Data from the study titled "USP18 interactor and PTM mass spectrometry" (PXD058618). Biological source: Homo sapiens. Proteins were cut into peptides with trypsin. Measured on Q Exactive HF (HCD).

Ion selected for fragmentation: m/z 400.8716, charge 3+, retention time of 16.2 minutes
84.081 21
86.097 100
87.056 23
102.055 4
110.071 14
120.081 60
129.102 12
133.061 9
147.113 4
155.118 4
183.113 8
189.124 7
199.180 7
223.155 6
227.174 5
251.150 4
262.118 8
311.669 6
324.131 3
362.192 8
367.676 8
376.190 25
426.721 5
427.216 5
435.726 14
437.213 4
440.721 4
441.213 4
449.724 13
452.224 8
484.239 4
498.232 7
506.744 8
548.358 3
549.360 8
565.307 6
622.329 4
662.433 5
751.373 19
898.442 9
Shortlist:
  KGEHLGEFNLG | 99%
Mass error: -0.4 ppm; Cleavages seen: 6 of 10; Taxon: Homo sapiens; Precursor neutral mass: 1199.593 Da; Stretches of unproven order: K1-H4, L10-G11
What each peak is: 189.124 = y2; 452.224 = b4; 565.307 = b5; 622.329 = b6; 311.669 = b6++; 751.373 = b7; 376.190 = b7++; 898.442 = b8; 449.724 = b8++; 506.744 = b9++; 367.676 = b7-NH3++; 440.721 = b8-H2O++; 441.213 = b8-NH3++; 498.232 = b9-NH3++; 223.155 = internal HL-CO; 251.150 = internal HL; 262.118 = internal FN; 324.131 = internal GEH; 437.213 = internal GEHL; 84.081 = immonium K-NH3; 86.097 = immonium L/I; 87.056 = immonium N; 102.055 = immonium E; 110.071 = immonium H; 120.081 = immonium F